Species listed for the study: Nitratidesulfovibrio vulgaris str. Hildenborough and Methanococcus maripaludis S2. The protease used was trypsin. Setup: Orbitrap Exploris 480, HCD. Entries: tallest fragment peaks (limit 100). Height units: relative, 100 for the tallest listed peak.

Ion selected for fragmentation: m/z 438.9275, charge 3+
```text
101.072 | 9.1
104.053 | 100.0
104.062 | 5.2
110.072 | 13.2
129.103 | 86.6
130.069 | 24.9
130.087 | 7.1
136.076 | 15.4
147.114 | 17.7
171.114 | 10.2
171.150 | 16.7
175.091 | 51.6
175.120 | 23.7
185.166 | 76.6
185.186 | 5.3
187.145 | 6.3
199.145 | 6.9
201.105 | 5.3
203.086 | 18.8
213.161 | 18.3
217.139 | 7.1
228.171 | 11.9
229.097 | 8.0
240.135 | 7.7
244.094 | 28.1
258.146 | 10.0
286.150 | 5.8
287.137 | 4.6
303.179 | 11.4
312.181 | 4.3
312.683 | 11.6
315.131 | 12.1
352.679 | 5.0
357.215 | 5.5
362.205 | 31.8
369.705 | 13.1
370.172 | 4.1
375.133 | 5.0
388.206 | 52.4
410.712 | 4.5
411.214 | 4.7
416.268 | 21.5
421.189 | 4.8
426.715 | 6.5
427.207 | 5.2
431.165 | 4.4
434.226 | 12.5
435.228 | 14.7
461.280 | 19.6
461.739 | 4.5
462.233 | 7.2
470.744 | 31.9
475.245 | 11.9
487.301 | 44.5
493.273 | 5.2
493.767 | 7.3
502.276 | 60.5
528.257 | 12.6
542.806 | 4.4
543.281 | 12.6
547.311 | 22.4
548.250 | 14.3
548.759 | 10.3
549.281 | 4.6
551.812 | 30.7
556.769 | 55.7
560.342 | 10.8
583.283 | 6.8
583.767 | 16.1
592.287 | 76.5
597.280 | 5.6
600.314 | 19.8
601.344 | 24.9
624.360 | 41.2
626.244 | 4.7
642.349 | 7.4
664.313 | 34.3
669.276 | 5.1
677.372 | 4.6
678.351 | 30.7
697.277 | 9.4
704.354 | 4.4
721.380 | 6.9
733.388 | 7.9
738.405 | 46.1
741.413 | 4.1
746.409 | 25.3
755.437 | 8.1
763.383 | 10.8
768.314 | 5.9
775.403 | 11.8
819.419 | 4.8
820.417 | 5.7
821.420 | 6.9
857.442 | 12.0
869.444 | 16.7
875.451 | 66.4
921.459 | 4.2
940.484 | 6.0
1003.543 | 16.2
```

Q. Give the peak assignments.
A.
y1 147.114
y3 362.205
y4 461.280
y5 560.342
y7 746.409
y8 875.451
y9 1003.543
y9++ 502.276
y10++ 551.812
y11++ 601.344
b2 213.161
b7 755.437
y1-H2O 129.103
y1-NH3 130.087
y2-NH3 258.146
y8-H2O 857.442
y9-H2O++ 493.273
y9-NH3++ 493.767
y10-H2O++ 542.806
b7-NH3 738.405
b7-NH3++ 369.705
a2 185.166
int(VKE) 357.215
Q immonium 101.072

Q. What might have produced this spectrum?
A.
1. IVVKEGEVVSQK (secure, 99%)
Probable second peptide in the scan: MAGDAMNHAIQR (3+, m/z 438.87): y1 175.120, b2 203.086, y2 303.179, b4 375.133, y4 487.301, y5 624.360, y7 869.444, y8 940.484